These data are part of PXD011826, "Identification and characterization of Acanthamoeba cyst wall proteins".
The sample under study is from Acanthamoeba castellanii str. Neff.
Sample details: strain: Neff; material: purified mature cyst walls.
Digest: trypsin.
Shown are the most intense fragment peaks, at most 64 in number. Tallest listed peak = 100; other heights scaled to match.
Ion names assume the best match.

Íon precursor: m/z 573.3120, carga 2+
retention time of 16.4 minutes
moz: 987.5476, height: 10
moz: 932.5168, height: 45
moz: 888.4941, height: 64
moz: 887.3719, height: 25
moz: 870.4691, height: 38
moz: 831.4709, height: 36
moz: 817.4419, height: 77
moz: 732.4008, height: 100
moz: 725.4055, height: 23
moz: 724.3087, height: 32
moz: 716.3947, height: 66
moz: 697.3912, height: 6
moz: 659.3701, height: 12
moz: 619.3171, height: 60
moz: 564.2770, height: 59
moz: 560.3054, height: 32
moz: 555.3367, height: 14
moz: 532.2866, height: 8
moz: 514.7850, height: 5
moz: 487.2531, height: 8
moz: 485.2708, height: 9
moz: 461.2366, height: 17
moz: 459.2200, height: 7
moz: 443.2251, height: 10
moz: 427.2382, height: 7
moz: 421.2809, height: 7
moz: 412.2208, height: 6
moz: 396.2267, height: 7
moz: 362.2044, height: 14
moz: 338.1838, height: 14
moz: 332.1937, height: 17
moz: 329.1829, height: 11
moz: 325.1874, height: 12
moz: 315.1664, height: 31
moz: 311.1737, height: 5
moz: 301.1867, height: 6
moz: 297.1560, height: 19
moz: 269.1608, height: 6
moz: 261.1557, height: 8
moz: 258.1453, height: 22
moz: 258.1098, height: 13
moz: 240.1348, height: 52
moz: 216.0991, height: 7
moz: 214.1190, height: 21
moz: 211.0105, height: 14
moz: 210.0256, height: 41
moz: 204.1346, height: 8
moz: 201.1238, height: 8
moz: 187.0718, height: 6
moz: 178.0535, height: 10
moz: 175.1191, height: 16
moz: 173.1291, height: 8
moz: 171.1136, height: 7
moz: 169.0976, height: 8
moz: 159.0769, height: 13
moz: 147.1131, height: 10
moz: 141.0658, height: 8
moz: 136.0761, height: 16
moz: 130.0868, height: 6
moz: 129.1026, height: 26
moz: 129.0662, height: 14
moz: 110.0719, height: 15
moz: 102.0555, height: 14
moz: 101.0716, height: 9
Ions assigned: 147.11 -> y1 +K, 204.13 -> y2 +G, 332.19 -> y3 +Q, 461.24 -> y4 +E, 560.31 -> y5 +V, 659.37 -> y6 +V, 716.39 -> y7 +G, 817.44 -> y8 +T, 987.55 -> y10 +VA, 159.08 -> b2 +GT, 258.15 -> b3 +V, 329.18 -> b4 +A, 487.25 -> b6 +TG, 129.10 -> y1-H2O, 130.09 -> y1-NH3, 315.17 -> y3-NH3, 443.23 -> y4-H2O, 870.47 -> y9-H2O, 485.27 -> y10-H2O++, 141.07 -> b2-H2O, 240.13 -> b3-H2O, 311.17 -> b4-H2O, 412.22 -> b5-H2O, 301.19 -> a4, 171.11 -> internal VA, 173.13 -> internal TV-CO, 201.12 -> internal TV, 258.11 -> internal EQ, 101.07 -> imm Q, 102.06 -> imm E
First choice: GTVATGVVEQGK
Estimated confidence: 0.99
Competing matches: n/a
Modifications: none | Theoretical neutral mass: 1144.6088 Da | Bonds covered: 10 of 11 | Protein: Translation elongation factor Tu, putative (ACA1_051850, L8GPT9) | Precursor neutral mass: 1144.609 Da | Residues whose order the peaks leave open: G1-T2
Probably mixed in: VNTVISQTQR [z=2] - 175.12 -> y1, 214.12 -> b2, 532.29 -> y4, 619.32 -> y5, 732.40 -> y6, 831.47 -> y7, 932.52 -> y8